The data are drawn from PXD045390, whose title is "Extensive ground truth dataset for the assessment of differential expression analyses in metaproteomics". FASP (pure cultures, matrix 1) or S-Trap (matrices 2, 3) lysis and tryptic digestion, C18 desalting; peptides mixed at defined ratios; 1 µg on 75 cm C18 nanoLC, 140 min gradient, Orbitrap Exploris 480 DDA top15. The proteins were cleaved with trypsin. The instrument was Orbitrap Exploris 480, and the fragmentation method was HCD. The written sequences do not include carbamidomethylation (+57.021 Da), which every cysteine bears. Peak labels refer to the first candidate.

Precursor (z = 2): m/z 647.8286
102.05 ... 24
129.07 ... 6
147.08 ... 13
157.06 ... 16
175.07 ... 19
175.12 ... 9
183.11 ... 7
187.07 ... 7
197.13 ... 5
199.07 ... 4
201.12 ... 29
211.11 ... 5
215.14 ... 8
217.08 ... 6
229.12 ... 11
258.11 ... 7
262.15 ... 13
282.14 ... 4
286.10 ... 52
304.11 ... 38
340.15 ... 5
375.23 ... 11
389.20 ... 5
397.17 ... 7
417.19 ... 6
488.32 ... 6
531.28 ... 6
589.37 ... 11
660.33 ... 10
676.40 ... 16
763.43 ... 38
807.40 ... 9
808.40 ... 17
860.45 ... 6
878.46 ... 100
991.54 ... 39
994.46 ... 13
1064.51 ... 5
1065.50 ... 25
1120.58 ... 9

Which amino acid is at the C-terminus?
Arginine, symbol R.

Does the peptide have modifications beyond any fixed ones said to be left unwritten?
No reportable modification.

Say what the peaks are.
175.12 y1 +R
262.15 y2 +S
375.23 y3 +L
488.32 y4 +L
589.37 y5 +T
676.40 y6 +S
763.43 y7 +S
878.46 y8 +D
991.54 y9 +I
1120.58 y10 +E
175.07 b2 +SS
304.11 b3 +E
417.19 b4 +I
860.45 y8-18
157.06 b2-18
286.10 b3-18
147.08 a2
389.20 a4
183.11 internal-LS-18
197.13 internal-TL-18
199.07 internal-SE-18
201.12 internal-LS
215.14 internal-TL
217.08 internal-SE
229.12 internal-ID
102.05 immonium E

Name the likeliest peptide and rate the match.
SSEIDSSTLLSR (0.99)

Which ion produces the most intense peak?
The signal at m/z 878.46 is annotated y8: the last 8 residues (DSSTLLSR), charge 1+.

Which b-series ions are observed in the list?
b2, b3 and b4.

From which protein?
Maturation protein (RL0899, Q1MKV8, Rhizobium johnstonii), residues 2 to 13 (shared; other genes: 15).